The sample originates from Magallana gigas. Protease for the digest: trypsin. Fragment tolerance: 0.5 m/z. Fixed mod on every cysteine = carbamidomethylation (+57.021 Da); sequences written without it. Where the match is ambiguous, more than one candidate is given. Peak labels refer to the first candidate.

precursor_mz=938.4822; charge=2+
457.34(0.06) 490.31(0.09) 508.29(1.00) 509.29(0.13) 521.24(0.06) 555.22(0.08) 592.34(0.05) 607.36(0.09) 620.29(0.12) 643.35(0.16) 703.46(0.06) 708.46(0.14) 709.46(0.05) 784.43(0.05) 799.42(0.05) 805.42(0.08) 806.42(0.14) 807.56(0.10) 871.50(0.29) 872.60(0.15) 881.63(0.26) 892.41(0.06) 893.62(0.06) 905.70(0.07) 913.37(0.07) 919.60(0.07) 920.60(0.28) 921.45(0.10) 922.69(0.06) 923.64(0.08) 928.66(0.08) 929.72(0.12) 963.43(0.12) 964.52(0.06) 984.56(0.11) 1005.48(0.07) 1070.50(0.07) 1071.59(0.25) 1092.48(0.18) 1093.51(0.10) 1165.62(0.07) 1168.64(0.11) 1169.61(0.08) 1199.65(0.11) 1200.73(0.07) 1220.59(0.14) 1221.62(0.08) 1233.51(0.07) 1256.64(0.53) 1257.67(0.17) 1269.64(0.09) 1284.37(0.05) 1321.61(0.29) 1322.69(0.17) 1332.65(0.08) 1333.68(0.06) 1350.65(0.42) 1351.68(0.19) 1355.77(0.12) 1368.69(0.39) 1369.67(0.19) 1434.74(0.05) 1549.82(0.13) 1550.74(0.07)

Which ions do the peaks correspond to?
y4 at 508.29; y5 at 607.36; y6 at 708.46; y7 at 871.50; y8 at 984.56; y9 at 1071.59; y10 at 1199.65; y11 at 1256.64; y12 at 1355.77; y14^2+ at 799.42; b4 at 521.24; b5 at 620.29; b7 at 805.42; b8 at 892.41; b9 at 1005.48; b10 at 1168.64; b11 at 1269.64; b12 at 1368.69; y4-18 at 490.31; b12-18 at 1350.65; b14-17 at 1549.82; a5 at 592.34; precursor-18^2+ at 929.72; y4 isotope at 509.29; y6 isotope at 709.46; y7 isotope at 872.60; b10 isotope at 1169.61; y10 isotope at 1200.73; y11 isotope at 1257.67; b12 isotope at 1369.67; b14-17 isotope at 1550.74

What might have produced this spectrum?
1) FMELVGQSIYTVPTYK: 99%